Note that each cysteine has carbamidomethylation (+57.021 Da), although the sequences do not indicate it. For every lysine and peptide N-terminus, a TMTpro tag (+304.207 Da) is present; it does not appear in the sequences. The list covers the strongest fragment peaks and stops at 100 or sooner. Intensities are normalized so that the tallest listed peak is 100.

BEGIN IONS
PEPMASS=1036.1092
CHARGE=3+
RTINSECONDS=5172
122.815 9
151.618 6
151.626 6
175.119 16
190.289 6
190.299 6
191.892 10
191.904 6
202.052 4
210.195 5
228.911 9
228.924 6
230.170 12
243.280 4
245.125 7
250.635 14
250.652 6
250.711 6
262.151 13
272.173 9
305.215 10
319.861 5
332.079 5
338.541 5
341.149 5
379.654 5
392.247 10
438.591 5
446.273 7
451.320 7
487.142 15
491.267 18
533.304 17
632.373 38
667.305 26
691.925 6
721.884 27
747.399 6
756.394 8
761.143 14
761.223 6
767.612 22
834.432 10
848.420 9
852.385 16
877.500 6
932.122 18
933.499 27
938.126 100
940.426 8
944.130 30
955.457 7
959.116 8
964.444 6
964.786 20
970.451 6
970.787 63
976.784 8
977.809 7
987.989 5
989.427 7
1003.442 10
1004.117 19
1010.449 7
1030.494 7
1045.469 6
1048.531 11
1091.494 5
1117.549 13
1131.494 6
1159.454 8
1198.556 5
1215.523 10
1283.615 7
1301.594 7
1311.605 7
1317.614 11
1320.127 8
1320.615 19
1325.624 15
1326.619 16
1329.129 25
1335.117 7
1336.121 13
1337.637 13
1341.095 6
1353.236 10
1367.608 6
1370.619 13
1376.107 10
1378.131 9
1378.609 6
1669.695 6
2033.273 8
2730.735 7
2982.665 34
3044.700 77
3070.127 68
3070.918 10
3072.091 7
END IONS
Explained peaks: y1 +R at 175.119; y2 +S at 262.151; y4 +AI at 446.273; y5 +S at 533.304; y6 +V at 632.373; y7 +D at 747.399; y8 +S at 834.432; y9 +V at 933.499; y10 +D at 1048.531; y11 +S[Phospho] at 1215.523; b1 +S at 392.247; b3 +CD at 667.305; b5 +NA at 852.385; b7 +SA at 1010.449; b8^2 +K at 721.884; y2-NH3 at 245.125; y11-H3PO4 at 1117.549; b9-H3PO4^2 at 756.394; p-H3PO4^3 at 1003.442; whole tag at 305.215
Plausible peptides:
- SCDNASAKS[Phospho]S[Phospho]DS[Phospho]DVSDVSAISR, probability 0.95
Modified residues: phosphorylation on S9, phosphorylation on S10 and phosphorylation on S12; Mass error: +5.2 ppm; Intensity explained: 22%; Bonds covered: 15 of 21; Protein match: Regulating synaptic membrane exocytosis protein 1 (Rims1, Q99NE5)

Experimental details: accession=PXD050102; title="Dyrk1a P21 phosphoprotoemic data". Biological source: Mus musculus. The sample: material: whole brain; time: postnatal day 21; extract: phosphopeptide immunoaffinity enrichment. Digestion protease: trypsin. Spectra from Orbitrap Fusion, fragmentation method HCD.